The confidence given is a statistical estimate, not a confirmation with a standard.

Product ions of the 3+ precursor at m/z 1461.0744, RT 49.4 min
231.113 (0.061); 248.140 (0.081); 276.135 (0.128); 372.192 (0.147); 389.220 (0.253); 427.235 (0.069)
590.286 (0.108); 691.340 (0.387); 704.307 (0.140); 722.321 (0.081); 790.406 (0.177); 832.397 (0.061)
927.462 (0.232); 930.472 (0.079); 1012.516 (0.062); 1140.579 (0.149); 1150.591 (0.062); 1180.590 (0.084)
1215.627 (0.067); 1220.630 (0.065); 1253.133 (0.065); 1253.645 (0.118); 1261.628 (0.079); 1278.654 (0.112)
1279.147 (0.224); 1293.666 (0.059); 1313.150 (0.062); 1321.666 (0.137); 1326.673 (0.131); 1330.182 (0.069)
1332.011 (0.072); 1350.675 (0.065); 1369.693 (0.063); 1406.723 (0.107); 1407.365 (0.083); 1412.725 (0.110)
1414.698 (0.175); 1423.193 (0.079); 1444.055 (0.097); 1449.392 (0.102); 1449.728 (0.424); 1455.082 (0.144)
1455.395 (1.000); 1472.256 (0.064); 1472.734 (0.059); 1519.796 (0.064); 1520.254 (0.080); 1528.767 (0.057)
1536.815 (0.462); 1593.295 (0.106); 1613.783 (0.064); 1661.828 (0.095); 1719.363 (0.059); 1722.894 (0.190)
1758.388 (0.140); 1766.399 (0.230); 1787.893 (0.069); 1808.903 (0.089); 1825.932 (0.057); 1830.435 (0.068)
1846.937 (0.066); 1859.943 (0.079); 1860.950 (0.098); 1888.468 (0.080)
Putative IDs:
  QFLMSDKPLHLEASLDKEIYYHGEPISVNVHVTNNTNK [fairly high]
PTMs: none
Theoretical neutral mass: 4380.1849 Da
Error: +3.8 ppm
Share of listed intensity explained: 71%
Source protein: Beta-arrestin-1 (ARRB1, P49407)
Location: 189-226
Neutral mass: 4380.201 Da
Peak labels: 248.140: a(2)+ | 276.135: b(2)+ | 372.192: b(3)-NH3+ | 389.220: b(3)+ | 590.286: y(5)+ | 691.340: y(6)+ | 704.307: b(6)-H2O+ | 722.321: b(6)+ | 790.406: y(7)+ | 832.397: b(7)-H2O+ | 927.462: y(8)+ | 930.472: y(17)++ | 1140.579: y(10)+ | 1180.590: b(10)-NH3+ | 1253.133: b(21)-NH3++ | 1253.645: b(21)-NH3++ 13C | 1261.628: b(21)++ | 1278.654: y(22)++ | 1279.147: y(22)++ 13C | 1293.666: b(11)-NH3+ | 1321.666: b(22)-NH3++ | 1326.673: y(12)+ | 1330.182: b(22)++ | 1414.698: b(24)-NH3++ | 1423.193: b(24)++ | 1455.082: precursor-H2O+++ | 1455.395: precursor-NH3+++ | 1519.796: y(14)-NH3+ | 1536.815: y(14)+ | 1719.363: b(30)-NH3++ | 1722.894: y(16)+ | 1766.399: y(31)++ | 1787.893: b(31)-NH3++ | 1808.903: b(16)-NH3+ | 1825.932: b(16)+ | 1830.435: y(32)++ | 1859.943: y(17)+ | 1860.950: y(17)+ 13C

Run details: Species: Homo sapiens. Proteolysis was carried out with trypsin. Fragmentation by HCD.